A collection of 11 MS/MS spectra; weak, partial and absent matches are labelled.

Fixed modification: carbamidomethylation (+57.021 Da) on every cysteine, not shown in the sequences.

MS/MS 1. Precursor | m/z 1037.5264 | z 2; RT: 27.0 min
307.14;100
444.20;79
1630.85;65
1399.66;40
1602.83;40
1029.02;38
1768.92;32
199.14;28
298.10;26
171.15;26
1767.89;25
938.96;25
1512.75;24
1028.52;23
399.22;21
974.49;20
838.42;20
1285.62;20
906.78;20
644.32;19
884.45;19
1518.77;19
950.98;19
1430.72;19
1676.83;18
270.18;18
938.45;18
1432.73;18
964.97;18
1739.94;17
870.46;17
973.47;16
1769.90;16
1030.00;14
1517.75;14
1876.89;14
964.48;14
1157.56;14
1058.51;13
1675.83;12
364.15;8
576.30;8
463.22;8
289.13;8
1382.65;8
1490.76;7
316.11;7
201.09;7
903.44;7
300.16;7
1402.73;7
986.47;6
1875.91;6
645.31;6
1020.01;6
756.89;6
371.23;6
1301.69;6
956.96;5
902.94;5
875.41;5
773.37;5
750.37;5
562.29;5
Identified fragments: 171.15 a2, 199.14 b2, 201.09 AE internal, 270.18 b3, 289.13 y2-H2O, 298.10 HC internal, 300.16 VAE internal, 307.14 y2, 364.15 AEY internal, 371.23 a4, 399.22 b4, 444.20 y3, 463.22 VAEY internal, 562.29 b5, 644.32 y5, 750.37 b14-H2O++, 756.89 y13++, 773.37 y6, 838.42 y14++, 884.45 b16++, 902.94 y15++, 903.44 y15++ iso1, 938.45 y16++, 964.48 b17++, 964.97 b17++ iso1, 1028.52 parent-H2O++, 1029.02 parent-NH3++, 1058.51 y8, 1157.56 y9, 1285.62 y11, 1301.69 b12, 1382.65 y12-NH3, 1399.66 y12, 1402.73 a13, 1430.72 b13, 1512.75 y13, 1517.75 b14, 1630.85 b15, 1675.83 y14, 1676.83 y14 iso1, 1767.89 b16, 1875.91 y16
ID: VVAEYLNGAVREESIHCK (confidence 99%)

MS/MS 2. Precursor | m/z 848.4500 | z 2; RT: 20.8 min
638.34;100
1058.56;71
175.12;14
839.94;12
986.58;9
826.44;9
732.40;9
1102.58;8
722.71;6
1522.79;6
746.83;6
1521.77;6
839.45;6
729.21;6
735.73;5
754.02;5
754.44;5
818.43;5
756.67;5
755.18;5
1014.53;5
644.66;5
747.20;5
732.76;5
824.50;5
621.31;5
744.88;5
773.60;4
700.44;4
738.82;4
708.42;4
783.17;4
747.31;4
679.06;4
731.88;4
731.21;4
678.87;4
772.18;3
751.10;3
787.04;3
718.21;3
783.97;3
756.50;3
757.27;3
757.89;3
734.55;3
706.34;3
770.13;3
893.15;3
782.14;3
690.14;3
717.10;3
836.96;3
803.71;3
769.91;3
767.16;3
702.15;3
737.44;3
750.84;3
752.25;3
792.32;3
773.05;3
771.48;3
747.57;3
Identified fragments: 175.12 y1, 621.31 y5-NH3, 638.34 y5, 839.45 parent-H2O++, 839.94 parent-NH3++, 1058.56 b9, 1102.58 y9-NH3, 1521.77 b13
ID: VTFQTPLRDPQTHR (confidence 60%)

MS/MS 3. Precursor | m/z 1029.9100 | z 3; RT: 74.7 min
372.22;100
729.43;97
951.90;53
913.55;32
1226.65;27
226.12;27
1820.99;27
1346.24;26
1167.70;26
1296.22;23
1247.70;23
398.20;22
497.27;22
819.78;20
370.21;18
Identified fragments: 226.12 PQ internal, 370.21 a5, 372.22 y3, 398.20 b5, 497.27 b6, 729.43 y6, 913.55 y8, 1296.22 y23++, 1820.99 b17
ID: SGGPVVVLVQLEREEEVTGPVIAPLFPQK (confidence 60%)

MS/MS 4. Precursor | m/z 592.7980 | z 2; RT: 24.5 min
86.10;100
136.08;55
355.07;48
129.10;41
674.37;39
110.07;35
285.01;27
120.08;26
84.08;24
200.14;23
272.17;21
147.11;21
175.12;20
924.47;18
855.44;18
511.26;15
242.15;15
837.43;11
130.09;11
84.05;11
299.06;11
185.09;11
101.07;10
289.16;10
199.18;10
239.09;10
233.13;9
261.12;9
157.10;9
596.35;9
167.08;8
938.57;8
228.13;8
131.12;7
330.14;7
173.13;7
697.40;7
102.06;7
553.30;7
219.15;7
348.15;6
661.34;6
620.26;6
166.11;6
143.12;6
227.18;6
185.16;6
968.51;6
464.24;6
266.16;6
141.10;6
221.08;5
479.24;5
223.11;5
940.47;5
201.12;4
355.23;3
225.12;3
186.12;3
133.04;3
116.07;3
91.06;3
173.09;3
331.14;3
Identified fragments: 84.05 imm E-H2O, 84.08 imm K-NH3, 86.10 imm L/I, 102.06 imm E, 129.10 y1-H2O, 130.09 y1-NH3, 136.08 imm Y, 147.11 y1, 233.13 a2, 261.12 b2, 289.16 y5++, 330.14 b3-H2O, 348.15 b3, 464.24 y4, 511.26 y9++, 674.37 y6, 837.43 y7, 924.47 y8
ID: YPSYPLSTEK (confidence 99%)

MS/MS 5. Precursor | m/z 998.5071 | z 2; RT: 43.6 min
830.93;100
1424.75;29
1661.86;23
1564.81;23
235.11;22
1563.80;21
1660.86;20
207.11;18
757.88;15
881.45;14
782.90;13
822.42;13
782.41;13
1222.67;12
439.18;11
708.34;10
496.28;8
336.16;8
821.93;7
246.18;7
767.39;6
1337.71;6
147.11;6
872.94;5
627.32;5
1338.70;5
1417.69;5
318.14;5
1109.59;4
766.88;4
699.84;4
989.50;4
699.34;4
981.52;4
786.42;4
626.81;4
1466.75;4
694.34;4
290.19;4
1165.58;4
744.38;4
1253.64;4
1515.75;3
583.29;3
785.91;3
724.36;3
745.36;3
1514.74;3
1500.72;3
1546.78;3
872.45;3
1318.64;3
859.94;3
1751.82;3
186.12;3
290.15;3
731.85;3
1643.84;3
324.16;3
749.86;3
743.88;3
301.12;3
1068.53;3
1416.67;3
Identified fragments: 147.11 y1, 207.11 a2, 235.11 b2, 246.18 y2, 318.14 b3-H2O, 324.16 PPE internal, 336.16 b3, 439.18 PPED internal, 496.28 y4, 782.41 y13++, 782.90 y13++ iso1, 821.93 y14-H2O++, 822.42 y14-NH3++, 830.93 y14++, 872.45 y15-H2O++, 872.94 y15-NH3++, 881.45 y15++, 989.50 parent-H2O++, 1109.59 y9, 1222.67 y10, 1337.71 y11, 1466.75 y12, 1500.72 b13, 1546.78 y13-NH3, 1563.80 y13, 1564.81 y13 iso1, 1643.84 y14-NH3, 1660.86 y14, 1661.86 y14 iso1
ID: AYTPPEDLQSRLESYVK (confidence 99%)

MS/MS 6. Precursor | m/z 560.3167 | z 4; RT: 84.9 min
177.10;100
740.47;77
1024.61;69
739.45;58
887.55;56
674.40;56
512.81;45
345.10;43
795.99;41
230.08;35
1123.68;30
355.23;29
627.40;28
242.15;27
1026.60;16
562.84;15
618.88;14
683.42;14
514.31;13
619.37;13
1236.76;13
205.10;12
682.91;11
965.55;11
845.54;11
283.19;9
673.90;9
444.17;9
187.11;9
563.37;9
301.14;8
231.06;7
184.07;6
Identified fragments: 177.10 a2, 205.10 b2, 230.08 ND internal, 231.06 DD internal, 242.15 LQ internal, 345.10 NDD internal, 355.23 LLQ internal, 444.17 NDDV internal, 512.81 y8++, 514.31 y4, 618.88 y10++, 627.40 y5, 674.40 y11-NH3++, 682.91 y11++, 683.42 y11++ iso1, 739.45 y12++, 740.47 y6, 795.99 y13++, 845.54 y14++, 887.55 y7, 1024.61 y8, 1123.68 y9, 1236.76 y10
ID: GFNDDVLLQIVHFLLNRPK (confidence 99%)

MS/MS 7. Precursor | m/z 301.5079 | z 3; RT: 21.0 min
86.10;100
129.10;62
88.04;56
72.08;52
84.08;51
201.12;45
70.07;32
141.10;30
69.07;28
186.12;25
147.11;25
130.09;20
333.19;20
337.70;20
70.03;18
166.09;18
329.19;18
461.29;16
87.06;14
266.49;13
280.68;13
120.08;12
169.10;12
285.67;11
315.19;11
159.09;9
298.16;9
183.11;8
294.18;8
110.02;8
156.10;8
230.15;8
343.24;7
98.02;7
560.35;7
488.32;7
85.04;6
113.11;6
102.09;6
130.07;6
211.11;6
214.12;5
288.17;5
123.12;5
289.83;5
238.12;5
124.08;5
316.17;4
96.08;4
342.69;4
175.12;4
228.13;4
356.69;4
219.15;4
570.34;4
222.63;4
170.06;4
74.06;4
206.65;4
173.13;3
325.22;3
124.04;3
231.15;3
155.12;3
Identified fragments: 72.08 imm V, 74.06 y1++, 84.08 imm K-NH3, 86.10 imm L/I, 87.06 imm N, 88.04 a1, 129.10 y1-H2O, 130.09 y1-NH3, 147.11 y1, 159.09 imm W, 186.12 NV-CO internal, 201.12 a2, 211.11 b2-H2O, 214.12 NV internal, 222.63 y3-NH3++, 228.13 IN internal, 231.15 y3++, 280.68 y4++, 316.17 y2-NH3, 329.19 y5-NH3++, 333.19 y2, 337.70 y5++, 461.29 y3, 560.35 y4
ID: DINVKWK (confidence 99%)

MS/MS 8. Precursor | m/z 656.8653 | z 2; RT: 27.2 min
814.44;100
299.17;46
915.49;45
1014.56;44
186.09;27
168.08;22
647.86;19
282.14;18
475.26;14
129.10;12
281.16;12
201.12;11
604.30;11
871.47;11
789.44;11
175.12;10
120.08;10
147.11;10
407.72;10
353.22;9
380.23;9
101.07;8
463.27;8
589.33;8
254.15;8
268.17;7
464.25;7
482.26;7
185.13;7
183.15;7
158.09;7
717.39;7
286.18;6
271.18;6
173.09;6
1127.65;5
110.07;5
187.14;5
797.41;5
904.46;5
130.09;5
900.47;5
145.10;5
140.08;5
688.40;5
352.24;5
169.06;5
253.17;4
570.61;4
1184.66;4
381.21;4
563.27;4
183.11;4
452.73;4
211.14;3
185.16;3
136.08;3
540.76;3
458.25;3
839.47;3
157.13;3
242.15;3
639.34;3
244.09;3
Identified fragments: 101.07 a1, 158.09 a2, 168.08 b2-H2O, 169.06 b2-NH3, 175.12 y1, 183.11 VT-H2O internal, 183.15 PI-CO internal, 186.09 b2, 201.12 VT internal, 211.14 PI internal, 271.18 a3, 281.16 b3-H2O, 282.14 b3-NH3, 299.17 b3, 380.23 b4-H2O, 381.21 b4-NH3, 407.72 y7++, 458.25 y8++, 475.26 y4, 482.26 b5-NH3, 604.30 y5, 647.86 parent-H2O++, 717.39 y6, 797.41 y7-NH3, 814.44 y7, 915.49 y8, 1014.56 y9, 1127.65 y10, 1184.66 y11
ID: QGIVTPIEAQTR (confidence 99%)

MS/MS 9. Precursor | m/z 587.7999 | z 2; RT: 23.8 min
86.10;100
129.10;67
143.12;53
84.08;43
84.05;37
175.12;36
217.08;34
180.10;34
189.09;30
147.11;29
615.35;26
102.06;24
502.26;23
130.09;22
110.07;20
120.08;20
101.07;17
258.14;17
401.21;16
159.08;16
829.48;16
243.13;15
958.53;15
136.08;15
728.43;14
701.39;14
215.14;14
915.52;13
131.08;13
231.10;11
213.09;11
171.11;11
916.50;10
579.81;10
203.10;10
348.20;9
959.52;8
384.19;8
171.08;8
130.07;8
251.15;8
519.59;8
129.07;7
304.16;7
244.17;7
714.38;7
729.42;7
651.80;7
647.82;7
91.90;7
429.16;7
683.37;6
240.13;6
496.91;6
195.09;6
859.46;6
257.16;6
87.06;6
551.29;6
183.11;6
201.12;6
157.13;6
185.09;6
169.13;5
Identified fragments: 84.05 imm E-H2O, 86.10 imm L/I, 102.06 imm E, 175.12 y1, 189.09 a2, 217.08 b2, 304.16 y2, 384.19 y3-NH3, 401.21 y3, 429.16 b4-H2O, 502.26 y4, 615.35 y5, 728.43 y6, 829.48 y7, 958.53 y8
ID: SEETLLTPER (confidence 99%)

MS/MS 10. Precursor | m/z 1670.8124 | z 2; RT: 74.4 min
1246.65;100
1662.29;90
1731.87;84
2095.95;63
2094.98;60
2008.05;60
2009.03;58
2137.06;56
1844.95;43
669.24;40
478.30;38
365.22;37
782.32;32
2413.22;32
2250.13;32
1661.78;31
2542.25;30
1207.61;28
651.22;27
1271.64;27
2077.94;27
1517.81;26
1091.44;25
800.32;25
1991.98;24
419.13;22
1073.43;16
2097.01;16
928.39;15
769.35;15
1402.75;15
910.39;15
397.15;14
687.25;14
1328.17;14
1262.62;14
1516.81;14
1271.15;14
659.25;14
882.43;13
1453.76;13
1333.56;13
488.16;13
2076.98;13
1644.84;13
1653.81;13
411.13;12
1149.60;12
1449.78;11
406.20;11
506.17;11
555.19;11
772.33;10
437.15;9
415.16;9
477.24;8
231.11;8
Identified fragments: 365.22 y3, 411.13 CSY internal, 419.13 b3-H2O, 437.15 b3, 477.24 PPPNA internal, 478.30 y4, 506.17 b4-H2O, 659.25 a5, 669.24 b5-H2O, 687.25 b5, 772.33 a6, 782.32 b6-H2O, 800.32 b6, 910.39 b7-H2O, 928.39 b7, 1073.43 b8-H2O, 1091.44 b8, 1149.60 y10, 1246.65 y11, 1262.62 y21-NH3++, 1271.15 y21++, 1333.56 b10, 1402.75 y12, 1516.81 y13, 1644.84 y14, 1661.78 parent-H2O++, 1662.29 parent-NH3++, 1731.87 y15, 1844.95 y16, 2008.05 y17, 2076.98 b16-H2O, 2077.94 b16-NH3, 2094.98 b16, 2137.06 y18, 2250.13 y19, 2413.22 y20
ID: EFCSYLQYLEYLSQNRPPPNAYELFAK (confidence 99%)

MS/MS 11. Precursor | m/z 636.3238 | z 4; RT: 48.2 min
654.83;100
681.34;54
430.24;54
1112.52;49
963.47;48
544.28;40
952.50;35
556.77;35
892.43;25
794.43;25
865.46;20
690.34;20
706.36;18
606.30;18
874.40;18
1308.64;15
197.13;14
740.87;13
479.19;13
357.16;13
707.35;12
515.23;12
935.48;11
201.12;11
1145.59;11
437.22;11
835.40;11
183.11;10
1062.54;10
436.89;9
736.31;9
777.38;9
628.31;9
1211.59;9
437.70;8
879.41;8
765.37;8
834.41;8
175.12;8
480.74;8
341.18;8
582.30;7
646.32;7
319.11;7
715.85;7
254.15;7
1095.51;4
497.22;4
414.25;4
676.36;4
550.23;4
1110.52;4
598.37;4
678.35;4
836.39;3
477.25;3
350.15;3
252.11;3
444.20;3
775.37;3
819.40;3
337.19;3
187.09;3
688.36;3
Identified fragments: 175.12 y1, 183.11 VT-H2O internal, 197.13 PV internal, 201.12 VT internal, 252.11 HN internal, 319.11 CSA internal, 341.18 y6++, 350.15 WY internal, 357.16 PVC internal, 414.25 b3, 430.24 y4, 436.89 y12+++, 437.22 y12+++ iso1, 479.19 WYE internal, 515.23 PVCSA internal, 544.28 y5, 550.23 YEWA internal, 556.77 y10++, 582.30 b9++, 606.30 y11++, 628.31 PVCSAI internal, 646.32 y12-NH3++, 654.83 y12++, 681.34 y6, 688.36 b5-H2O, 690.34 y13++, 706.36 b5, 707.35 b12-NH3++, 740.87 y14++, 794.43 y7, 865.46 y8, 892.43 b6, 935.48 y9-NH3, 952.50 y9, 963.47 b7, 1062.54 b8, 1095.51 y10-NH3, 1112.52 y10, 1145.59 b9-H2O, 1211.59 y11, 1308.64 y12
ID: KVWYEWAVTAPVCSAIHNPTGR (confidence 99%)

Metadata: Biological source: Homo sapiens. The study asks how SIRT6 and the anaphase-promoting complex (APC/C) regulate each other during mitosis. HEK293T cells stably expressing FLAG-tagged SIRT6 or an empty vector were arrested in mitosis with paclitaxel, and anti-FLAG immunoprecipitates were analysed by affinity purification mass spectrometry to find SIRT6 interaction partners. Sample details: strain: HEK293T; material: cells; treatment: paclitaxel (mitotic arrest); time: mitosis; medium: DMEM with 10% fetal bovine serum; extract: anti-FLAG immunoprecipitation, in-gel digest. The proteins underwent trypsin digestion. Fragmentation: HCD; instrument: Q Exactive HF.